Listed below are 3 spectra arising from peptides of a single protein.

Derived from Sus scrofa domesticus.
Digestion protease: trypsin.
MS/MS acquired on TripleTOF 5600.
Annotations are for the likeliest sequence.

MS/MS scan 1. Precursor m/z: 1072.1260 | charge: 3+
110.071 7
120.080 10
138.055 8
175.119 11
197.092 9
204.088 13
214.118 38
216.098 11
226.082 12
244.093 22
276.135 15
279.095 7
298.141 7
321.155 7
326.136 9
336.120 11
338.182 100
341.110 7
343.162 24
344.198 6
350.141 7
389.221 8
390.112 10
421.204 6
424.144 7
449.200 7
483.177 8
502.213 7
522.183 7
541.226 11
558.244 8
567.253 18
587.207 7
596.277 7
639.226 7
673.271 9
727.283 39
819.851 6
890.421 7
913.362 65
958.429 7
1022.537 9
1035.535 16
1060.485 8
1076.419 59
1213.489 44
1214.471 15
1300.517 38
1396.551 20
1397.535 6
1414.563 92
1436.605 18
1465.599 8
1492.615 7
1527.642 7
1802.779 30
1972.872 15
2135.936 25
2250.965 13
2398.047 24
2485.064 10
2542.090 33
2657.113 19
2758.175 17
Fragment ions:
- immonium H, 110.071
- immonium F, 120.080
- y1, 175.119
- b2-NH3, 197.092
- b2, 214.118
- int NT, 216.098
- int NE-H2O, 226.082
- int NE, 244.093
- int FQ, 276.135
- int DY, 279.095
- y2-NH3, 321.155
- b3-NH3, 326.136
- int DYG, 336.120
- y2, 338.182
- b3, 343.162
- int IFQ, 389.221
- int DYGI, 449.200
- b5-NH3, 541.226
- y4, 567.253
- y5, 727.283
- y6, 913.362
- y14²⁺, 958.429
- y7, 1076.419
- y8, 1213.489
- y9, 1300.517
- y10-H2O, 1396.551
- y10-NH3, 1397.535
- y10, 1414.563
- y23²⁺, 1436.605
- y24-NH3²⁺, 1492.615
- y11, 1527.642
- y13, 1802.779
- y15, 1972.872
- y16, 2135.936
- y17, 2250.965
- y18, 2398.047
- y19, 2485.064
- y20, 2542.090
- y21, 2657.113
- y22, 2758.175
ID: VNENTDGSFDYGIFQINSHYWC[Carbamidomethyl]NDYR [0.99]

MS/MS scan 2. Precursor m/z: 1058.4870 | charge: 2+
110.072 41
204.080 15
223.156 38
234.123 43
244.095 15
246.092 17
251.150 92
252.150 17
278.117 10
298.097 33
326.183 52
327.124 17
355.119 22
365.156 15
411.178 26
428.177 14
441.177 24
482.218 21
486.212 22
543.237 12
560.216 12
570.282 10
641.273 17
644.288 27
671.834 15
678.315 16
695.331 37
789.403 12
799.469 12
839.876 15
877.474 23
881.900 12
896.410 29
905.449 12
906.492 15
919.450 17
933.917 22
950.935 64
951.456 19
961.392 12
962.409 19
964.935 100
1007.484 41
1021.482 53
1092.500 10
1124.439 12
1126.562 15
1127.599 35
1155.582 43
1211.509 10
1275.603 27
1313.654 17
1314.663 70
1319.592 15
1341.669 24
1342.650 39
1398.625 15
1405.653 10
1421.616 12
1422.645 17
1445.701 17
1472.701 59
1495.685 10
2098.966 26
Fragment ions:
- immonium H, 110.072
- a2, 223.156
- b2, 251.150
- y3, 326.183
- int GC[Carbamidomethyl]H, 355.119
- b3, 411.178
- b4, 482.218
- y4, 486.212
- y5, 543.237
- y6, 644.288
- b6-NH3, 678.315
- b6, 695.331
- y8, 961.392
- b10, 1155.582
- y10, 1211.509
- a11, 1313.654
- b11, 1341.669
- y12, 1421.616
- b12, 1472.701
ID: LHC[Carbamidomethyl]AGRPLSYWMTGC[Carbamidomethyl]HLG [0.99]

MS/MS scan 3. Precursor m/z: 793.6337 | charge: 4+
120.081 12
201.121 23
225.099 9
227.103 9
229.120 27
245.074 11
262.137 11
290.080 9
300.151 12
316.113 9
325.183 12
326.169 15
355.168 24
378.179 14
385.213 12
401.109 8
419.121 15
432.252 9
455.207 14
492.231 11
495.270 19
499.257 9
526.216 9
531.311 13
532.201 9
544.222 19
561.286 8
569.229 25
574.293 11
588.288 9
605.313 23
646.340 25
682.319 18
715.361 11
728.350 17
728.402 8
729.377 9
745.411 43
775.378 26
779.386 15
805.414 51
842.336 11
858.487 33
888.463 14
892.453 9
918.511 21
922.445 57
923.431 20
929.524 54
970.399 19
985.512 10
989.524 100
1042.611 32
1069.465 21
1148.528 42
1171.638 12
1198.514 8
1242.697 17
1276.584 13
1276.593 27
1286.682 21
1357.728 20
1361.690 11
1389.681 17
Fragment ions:
- y2-NH3, 201.121
- b2, 225.099
- y3, 378.179
- int EC[Carbamidomethyl]E-H2O, 401.109
- int EC[Carbamidomethyl]E, 419.121
- y4, 492.231
- b5, 569.229
- y5-NH3, 588.288
- y5, 605.313
- b6, 682.319
- y7, 805.414
- b7, 842.336
- y8, 918.511
- b8, 970.399
- b9, 1069.465
- b10, 1198.514
- y11, 1242.697
ID: SHTENIC[Carbamidomethyl]QVEC[Carbamidomethyl]EELLSPNLLSIINC[Carbamidomethyl]AK [0.99]

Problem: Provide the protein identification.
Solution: Lysozyme like 6 (LYZL6, A0A8D0MBH6).

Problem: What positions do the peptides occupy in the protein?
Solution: VNENTDGSFDYGIFQINSHYWCNDYR (62-87), SHTENICQVECEELLSPNLLSIINCAK (88-114), LHCAGRPLSYWMTGCHLG (131-148).

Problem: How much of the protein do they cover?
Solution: 48% coverage, from 71 of 148 residues.